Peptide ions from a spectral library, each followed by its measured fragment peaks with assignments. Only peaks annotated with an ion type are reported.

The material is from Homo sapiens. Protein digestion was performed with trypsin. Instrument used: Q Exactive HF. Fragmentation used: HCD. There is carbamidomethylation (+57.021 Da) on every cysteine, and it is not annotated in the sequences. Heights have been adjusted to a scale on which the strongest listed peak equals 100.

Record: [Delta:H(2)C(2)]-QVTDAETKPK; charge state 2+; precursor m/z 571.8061
[127.09]=61 "a1"
[129.10]=60 "y1-H2O"
[130.09]=6 "y1-NH3"
[147.11]=15 "y1"
[155.08]=9 "b1"
[159.08]=6 "internal DA-CO"
[187.07]=6 "internal DA"
[189.09]=5 "internal TD-CO"
[201.09]=10 "internal AE"
[212.14]=10 "internal TK-H2O"
[217.08]=25 "internal TD"
[226.15]=100 "a2"
[227.14]=6 "y2-NH3"
[230.15]=41 "internal TK"
[237.12]=11 "b2-NH3"
[244.17]=60 "y2"
[254.15]=24 "b2"
[288.12]=16 "internal TDA"
[302.13]=8 "internal AET"
[316.11]=8 "internal DAE"
[338.17]=6 "b3-NH3"
[341.18]=4 "internal ETK-H2O"
[359.19]=4 "internal ETK"
[372.26]=9 "y3"
[417.16]=19 "internal TDAE"
[453.20]=5 "b4-NH3"
[473.31]=9 "y4"
[584.34]=5 "y5-H2O"
[602.35]=6 "y5"
[673.38]=17 "y6"
[788.41]=13 "y7"
[889.46]=34 "y8"
Probability: 85%